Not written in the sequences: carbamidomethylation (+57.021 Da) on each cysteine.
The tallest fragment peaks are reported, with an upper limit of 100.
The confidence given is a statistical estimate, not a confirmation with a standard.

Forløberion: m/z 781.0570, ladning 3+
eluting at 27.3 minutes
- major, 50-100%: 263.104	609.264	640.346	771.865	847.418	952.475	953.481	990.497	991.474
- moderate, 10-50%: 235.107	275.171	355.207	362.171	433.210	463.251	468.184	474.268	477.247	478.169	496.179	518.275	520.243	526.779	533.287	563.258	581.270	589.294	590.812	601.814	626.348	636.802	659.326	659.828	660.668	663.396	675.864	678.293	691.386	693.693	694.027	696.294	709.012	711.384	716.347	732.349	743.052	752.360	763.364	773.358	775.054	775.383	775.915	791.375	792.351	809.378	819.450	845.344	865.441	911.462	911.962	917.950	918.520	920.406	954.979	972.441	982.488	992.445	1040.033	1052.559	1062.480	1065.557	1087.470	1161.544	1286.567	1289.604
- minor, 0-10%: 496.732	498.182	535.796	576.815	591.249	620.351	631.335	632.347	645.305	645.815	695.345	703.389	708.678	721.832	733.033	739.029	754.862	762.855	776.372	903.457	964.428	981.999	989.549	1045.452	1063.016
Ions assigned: y3 (355.207), y4 (518.275), y5 (678.293), y6 (792.351), y7 (920.406), y9 (1062.480), y10 (1161.544), y10++ (581.270), y11 (1289.604), y11++ (645.305), y13++ (763.364), y15++ (847.418), y16++ (911.462), y17++ (954.979), y18++ (990.497), y18+++ (660.668), y19++ (1040.033), y19+++ (693.693), b2 (263.104), b3 (362.171), b4 (433.210), b5 (520.243), b9 (953.481), b9++ (477.247), b10 (1052.559), b10++ (526.779), b11++ (590.812), b12++ (640.346), b13++ (675.864), b14++ (711.384), y9-NH3 (1045.452), y11-NH3++ (636.802), y13-NH3++ (754.862), y18-NH3++ (981.999), b12-H2O++ (631.335), b17-H2O++ (903.457), a2 (235.107), prec-H2O+++ (775.054), prec-NH3+++ (775.383), internal-PAHVQ (533.287), internal-PAHVQV (632.347), y19+++ M+1 (694.027), y16++ M+1 (911.962)
Top hit: DFVASKPAHVQVAAQNCYHAK, probability 99%
Modified residues: only the fixed ones
Formula: C103H157N31O30S
Theoretical neutral mass: 2340.1433 Da
Precursor error: +2.5 ppm
Explained intensity: 51%
Cleavages seen: 16 of 20
Stretches of unproven order: D1-F2, P7-A8, H19-K21
Likely co-fragmented peptide: ENDHISLYDAQQK, 2+, precursor 780.87. Ions: y2 (275.171), y4 (474.268), b4 (496.179), y5 (589.294), b5 (609.264), b6 (696.294), y6 (752.360), b7 (809.378), y7 (865.441), y8 (952.475), b8 (972.441), y9 (1065.557), b9 (1087.470), b11 (1286.567)

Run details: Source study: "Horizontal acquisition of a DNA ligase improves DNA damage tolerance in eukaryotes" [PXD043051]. organism=Adineta vaga. The sample: material: whole animal soluble protein extract. The peptides come from proteins digested with trypsin. The instrument was timsTOF Pro.